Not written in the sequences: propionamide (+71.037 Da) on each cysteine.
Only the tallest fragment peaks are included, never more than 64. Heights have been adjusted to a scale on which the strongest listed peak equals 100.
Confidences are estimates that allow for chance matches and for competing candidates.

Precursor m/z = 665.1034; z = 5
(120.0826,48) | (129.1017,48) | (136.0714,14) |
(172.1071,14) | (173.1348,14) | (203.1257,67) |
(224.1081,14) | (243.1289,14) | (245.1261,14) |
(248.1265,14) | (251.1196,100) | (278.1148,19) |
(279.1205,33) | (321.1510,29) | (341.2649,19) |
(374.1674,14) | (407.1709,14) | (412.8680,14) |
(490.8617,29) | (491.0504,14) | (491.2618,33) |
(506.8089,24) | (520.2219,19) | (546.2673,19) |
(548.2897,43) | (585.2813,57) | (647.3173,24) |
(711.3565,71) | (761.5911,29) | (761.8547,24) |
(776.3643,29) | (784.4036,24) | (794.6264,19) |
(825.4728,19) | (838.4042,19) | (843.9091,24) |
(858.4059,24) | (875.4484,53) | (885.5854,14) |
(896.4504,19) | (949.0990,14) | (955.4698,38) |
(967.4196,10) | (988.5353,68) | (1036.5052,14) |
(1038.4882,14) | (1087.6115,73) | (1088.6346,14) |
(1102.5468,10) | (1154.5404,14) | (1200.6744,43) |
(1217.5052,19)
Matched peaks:
251.1196 → a2
711.3565 → y6
120.0826 → immonium F
129.1017 → y1-H2O
548.2897 → y5
955.4698 → y8
279.1205 → b2
491.2618 → y4
843.9091 → y14 2+
858.4059 → y7
278.1148 → internal YGG
838.4042 → y20 3+
407.1709 → b3
Proposed sequence: FMQASEDHM(ox)KNHYLDLKDM(ox)PFYGGLCK, fairly high
PTMs: oxidation on M9 and oxidation on M19
Chemical formula: C146H217N37O44S4
Theoretical neutral mass: 3320.4763 Da
Precursor mass error: +1.3 ppm
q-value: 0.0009
Protein: Nucleoside diphosphate kinase B (LOC127374644, A0A8C4HBL2)
Residues the ladder does not order: F1-M2, A4-D7, H8-Y13, L14-M19, G24-K27

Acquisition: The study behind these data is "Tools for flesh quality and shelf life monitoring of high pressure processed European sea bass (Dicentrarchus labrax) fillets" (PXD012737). The biological material was derived from Dicentrarchus labrax. The study tests how high pressure processing (600 MPa, 25 °C, 5 min) affects the quality and shelf life of European sea bass fillets stored at 2 °C, compared with unprocessed control fillets. Label-free SWATH-MS proteomics was run on pooled myofibrillar and sarcoplasmic protein extracts from control and processed fillets after short-term and long-term storage. Myofibrillar (Tris/DTT/SDS) or sarcoplasmic (Tris) muscle extracts, acrylamide alkylation, short-GeLC in-gel trypsin digestion, C18 cleanup; nanoLC ChromXP C18 45 min gradient, TripleTOF 5600, IDA library of pooled mixture then SWATH per pool. Recorded for this sample: run type: pooled QC. The protease used was trypsin. The instrument was TripleTOF 5600.